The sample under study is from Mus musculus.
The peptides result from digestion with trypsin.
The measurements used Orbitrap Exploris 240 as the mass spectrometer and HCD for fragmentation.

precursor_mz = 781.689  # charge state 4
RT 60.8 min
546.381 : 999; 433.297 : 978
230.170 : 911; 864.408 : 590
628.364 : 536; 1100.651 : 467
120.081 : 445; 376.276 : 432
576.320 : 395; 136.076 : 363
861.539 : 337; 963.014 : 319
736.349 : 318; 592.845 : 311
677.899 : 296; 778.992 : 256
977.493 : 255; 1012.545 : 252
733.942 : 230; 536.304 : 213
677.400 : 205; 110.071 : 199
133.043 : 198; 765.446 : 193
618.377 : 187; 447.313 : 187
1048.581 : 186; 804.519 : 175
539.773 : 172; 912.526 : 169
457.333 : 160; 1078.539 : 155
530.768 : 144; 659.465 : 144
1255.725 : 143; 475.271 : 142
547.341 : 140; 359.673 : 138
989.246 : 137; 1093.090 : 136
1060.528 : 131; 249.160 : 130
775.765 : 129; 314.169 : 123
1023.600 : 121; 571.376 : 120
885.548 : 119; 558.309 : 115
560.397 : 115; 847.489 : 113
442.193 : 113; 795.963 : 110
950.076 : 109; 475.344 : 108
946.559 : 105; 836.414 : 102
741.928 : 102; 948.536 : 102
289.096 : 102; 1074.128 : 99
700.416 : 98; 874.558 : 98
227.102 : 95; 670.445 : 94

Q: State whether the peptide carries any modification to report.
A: Yes, record a TMT 6/10/11-plex tag on the N-terminus, carbamidomethylation on C5, a TMT 6/10/11-plex tag on K13 and a TMT 6/10/11-plex tag on K22.

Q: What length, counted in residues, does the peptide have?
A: 22 residues.

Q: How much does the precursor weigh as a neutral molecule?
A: With 1.00728 as the proton mass, (m/z − 1.00728) × 4 = 3122.727 Da.

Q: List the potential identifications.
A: {"[TMT6plex]-ASSTC[Carbamidomethyl]QLTFENVK[TMT6plex]VPETNILGK[TMT6plex]": "confident, 99%"}

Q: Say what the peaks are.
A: y1 at 376.276; y2 at 433.297; y3 at 546.381; y4 at 659.465; y6 at 874.558; y8 at 1100.651; y10++ at 778.992; y12++ at 885.548; y13++ at 950.076; y14++ at 1023.600; y15++ at 1074.128; b3 at 475.271; b4 at 576.320; b5 at 736.349; b6 at 864.408; b7 at 977.493; b8 at 1078.539; b13++ at 963.014; b14++ at 1012.545; b4-H2O at 558.309; b8-H2O at 1060.528; a6 at 836.414; internal-PE at 227.102; internal-C[Carbamidomethyl]Q at 289.096; internal-PETN at 442.193; internal-VK[TMT6plex] at 457.333; internal-NVK[TMT6plex] at 571.376; internal-NVK[TMT6plex]V at 670.445; internal-ENVK[TMT6plex] at 700.416; immonium F at 120.081; immonium C(cam) at 133.043; intact tag at 230.170
Apparently also in the isolation window: [TMT6plex]-GSRVEIEAIAVQGPFIK[TMT6plex]A, charge 3, m/z 781.80; its peaks: y2 at 447.313; y3 at 560.397; y5 at 804.519; y6 at 861.539; b10 at 1255.725